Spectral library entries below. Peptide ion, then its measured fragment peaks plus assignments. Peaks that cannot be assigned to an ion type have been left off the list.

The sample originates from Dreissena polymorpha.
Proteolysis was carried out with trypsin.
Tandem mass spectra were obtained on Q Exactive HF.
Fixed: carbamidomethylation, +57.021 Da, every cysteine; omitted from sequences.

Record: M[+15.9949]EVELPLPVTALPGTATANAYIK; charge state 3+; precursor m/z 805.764
169.13 : 13 (internal-PV-CO)
173.09 : 5 (internal-TA)
197.13 : 10 (internal-PV)
238.12 : 5 (internal-PGT-H2O)
249.09 : 4 (a2)
256.13 : 5 (internal-PGT)
259.07 : 4 (b2-H2O)
260.20 : 5 (y2)
277.09 : 13 (b2)
280.17 : 100 (internal-PVT-H2O)
298.18 : 12 (internal-PVT)
327.17 : 5 (internal-PGTA)
358.17 : 8 (internal-ATAN)
369.21 : 9 (internal-PVTA)
376.15 : 17 (b3)
407.26 : 5 (internal-PLPV)
423.26 : 4 (y3)
482.30 : 4 (internal-PVTAL)
499.25 : 4 (internal-PGTATA)
505.20 : 14 (b4)
544.79 : 6 (y11-H2O++)
553.80 : 12 (y11++)
579.35 : 4 (internal-PLPVTA)
600.27 : 4 (b5-H2O)
608.34 : 6 (y5)
618.28 : 29 (b5)
679.38 : 7 (y6)
687.34 : 4 (a6)
715.33 : 14 (b6)
780.43 : 12 (y7)
800.43 : 6 (a7)
810.40 : 3 (b7-H2O)
828.42 : 79 (b7)
851.46 : 8 (y8)
1009.53 : 13 (y10)
1088.57 : 9 (y11-H2O)
1106.58 : 95 (y11)
1196.63 : 4 (b11)
1219.67 : 5 (y12)
Reliability: very strong, 99%